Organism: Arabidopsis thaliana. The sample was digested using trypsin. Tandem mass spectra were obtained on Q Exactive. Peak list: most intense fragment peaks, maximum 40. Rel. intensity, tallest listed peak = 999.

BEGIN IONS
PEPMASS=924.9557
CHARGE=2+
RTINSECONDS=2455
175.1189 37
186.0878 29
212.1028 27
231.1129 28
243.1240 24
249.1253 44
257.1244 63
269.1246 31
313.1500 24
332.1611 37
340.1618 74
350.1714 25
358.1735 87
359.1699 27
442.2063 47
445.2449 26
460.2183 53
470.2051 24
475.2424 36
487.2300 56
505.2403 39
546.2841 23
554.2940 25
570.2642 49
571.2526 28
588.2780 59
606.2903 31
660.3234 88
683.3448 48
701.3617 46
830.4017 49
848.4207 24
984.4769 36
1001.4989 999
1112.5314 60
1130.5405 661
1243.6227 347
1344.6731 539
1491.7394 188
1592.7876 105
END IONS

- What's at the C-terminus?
  Arginine (R).

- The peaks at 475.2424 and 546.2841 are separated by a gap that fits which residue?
  Measured gap 71.0417 versus residue mass 71.0371: a match to alanine (A).

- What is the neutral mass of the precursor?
  The expression (m/z − 1.00728) × 2 evaluates to 1847.897 Da.

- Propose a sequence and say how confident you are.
  1. AGQTFTIEPMINAGGWR 0.99

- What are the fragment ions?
  175.1189: y1 | 186.0878: int(GQ) | 231.1129: int(TF-H2O) | 249.1253: int(TF) | 257.1244: b3 | 332.1611: int(TFT-H2O) | 340.1618: b4-H2O | 350.1714: int(TFT) | 358.1735: b4 | 475.2424: y4 | 487.2300: b5-H2O | 505.2403: b5 | 546.2841: y5 | 588.2780: b6-H2O | 606.2903: b6 | 660.3234: y6 | 701.3617: b7-H2O | 830.4017: b8-H2O | 848.4207: b8 | 984.4769: y9-NH3 | 1001.4989: y9 | 1112.5314: y10-H2O | 1130.5405: y10 | 1243.6227: y11 | 1344.6731: y12 | 1491.7394: y13 | 1592.7876: y14

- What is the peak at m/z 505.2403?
  For m/z 505.2403, the assignment is b5: the first 5 residues (AGQTF), charge 1+.

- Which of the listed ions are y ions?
  y1, y4, y5, y6, y9, y10, y11, y12, y13 and y14.

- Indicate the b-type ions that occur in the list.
  b3, b4, b5, b6 and b8.

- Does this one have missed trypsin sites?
  None were missed.